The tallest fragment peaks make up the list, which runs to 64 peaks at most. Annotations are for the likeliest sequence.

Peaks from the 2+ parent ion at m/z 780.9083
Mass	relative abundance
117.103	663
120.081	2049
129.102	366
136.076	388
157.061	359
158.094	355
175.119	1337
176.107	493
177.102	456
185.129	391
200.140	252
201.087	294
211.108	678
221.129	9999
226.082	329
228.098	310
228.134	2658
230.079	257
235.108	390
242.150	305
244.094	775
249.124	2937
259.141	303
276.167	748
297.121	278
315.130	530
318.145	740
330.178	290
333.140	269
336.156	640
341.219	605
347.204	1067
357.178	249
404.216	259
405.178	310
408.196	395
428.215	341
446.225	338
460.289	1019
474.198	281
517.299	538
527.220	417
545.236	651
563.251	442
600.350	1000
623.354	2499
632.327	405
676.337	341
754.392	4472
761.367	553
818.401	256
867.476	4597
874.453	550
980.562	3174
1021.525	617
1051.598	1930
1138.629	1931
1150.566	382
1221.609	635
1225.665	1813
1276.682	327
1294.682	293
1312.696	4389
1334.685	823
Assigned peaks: 175.12 = y1; 276.17 = y2; 347.20 = y3; 460.29 = y4; 623.35 = y5; 754.39 = y6; 867.48 = y7; 980.56 = y8; 1051.60 = y9; 1138.63 = y10; 1225.67 = y11; 1312.70 = y12; 249.12 = b2; 336.16 = b3; 158.09 = y1-NH3; 259.14 = y2-NH3; 330.18 = y3-NH3; 517.30 = y9-H2O 2+; 1294.68 = y12-H2O; 318.15 = b3-H2O; 405.18 = b4-H2O; 563.25 = b6-H2O; 676.34 = b7-H2O; 221.13 = a2; 185.13 = internal-AL; 235.11 = internal-FS; 333.14 = internal-SSSA; 408.20 = internal-LMY; 120.08 = F immonium; 136.08 = Y immonium
Rank 1: TFSSSALLMYLATR 99%
Modifications: none
Monoisotopic mass: 1559.8018 Da
Intensity explained: 74%
Backbone bonds with an ion: 12 of 13
Neutral mass: 1559.802 Da

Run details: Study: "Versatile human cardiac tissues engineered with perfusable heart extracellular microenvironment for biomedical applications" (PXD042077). The sample was sourced from Sus scrofa domesticus. Digestion protease: trypsin. Spectra were recorded on Q Exactive HF using HCD fragmentation.